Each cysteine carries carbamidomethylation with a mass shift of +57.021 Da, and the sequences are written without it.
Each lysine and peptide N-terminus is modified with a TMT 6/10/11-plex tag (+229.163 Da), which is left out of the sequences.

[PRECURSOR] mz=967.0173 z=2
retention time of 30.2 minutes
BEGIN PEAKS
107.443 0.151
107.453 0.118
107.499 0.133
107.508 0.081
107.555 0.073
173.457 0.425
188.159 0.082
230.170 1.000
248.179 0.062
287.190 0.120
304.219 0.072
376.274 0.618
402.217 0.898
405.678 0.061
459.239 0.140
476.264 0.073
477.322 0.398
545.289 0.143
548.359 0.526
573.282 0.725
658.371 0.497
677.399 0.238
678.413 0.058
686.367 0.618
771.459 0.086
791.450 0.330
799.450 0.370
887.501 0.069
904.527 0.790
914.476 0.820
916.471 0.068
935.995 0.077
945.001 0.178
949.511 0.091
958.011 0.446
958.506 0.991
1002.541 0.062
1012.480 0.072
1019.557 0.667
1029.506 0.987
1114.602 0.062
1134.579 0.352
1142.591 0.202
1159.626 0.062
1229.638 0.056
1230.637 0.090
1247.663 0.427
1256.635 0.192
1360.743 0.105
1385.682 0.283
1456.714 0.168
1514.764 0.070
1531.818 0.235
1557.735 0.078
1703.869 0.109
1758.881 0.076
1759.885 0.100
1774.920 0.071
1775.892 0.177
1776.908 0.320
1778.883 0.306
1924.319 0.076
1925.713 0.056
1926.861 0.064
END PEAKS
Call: GDGNILDDLNEATK - confident
Mods: only the fixed ones | Chemical formula: C76[13C]8H139N19[15N]2O30 | Calculated monoisotopic mass: 1932.0206 Da | Bonds covered: 13 of 13 | Observed mass: 1932.020 Da
Fragment matches: intact tag = 230.170; b1+ = 287.190; y1+ = 376.274; b2+ = 402.217; b3+ = 459.239; y2+ = 477.322; a4+ = 545.289; y3+ = 548.359; b4+ = 573.282; a5+ = 658.371; y4+ = 677.399; b5+ = 686.367; a6+ = 771.459; y5+ = 791.450; b6+ = 799.450; y6-NH3+ = 887.501; y6+ = 904.527; b7+ = 914.476; precursor-H2O++ = 958.011; precursor-NH3++ = 958.506; y7-NH3+ = 1002.541; b8-NH3+ = 1012.480; y7+ = 1019.557; b8+ = 1029.506; y8+ = 1134.579; b9+ = 1142.591; y9-H2O+ = 1229.638; y9-NH3+ = 1230.637; y9+ = 1247.663; b10+ = 1256.635; y10+ = 1360.743; b11+ = 1385.682; b12+ = 1456.714; y12+ = 1531.818; b13+ = 1557.735

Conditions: The sample analysed here came from Arabidopsis thaliana. The sample: material: seedling. The digest was prepared with trypsin. Data were collected with HCD fragmentation on Q Exactive.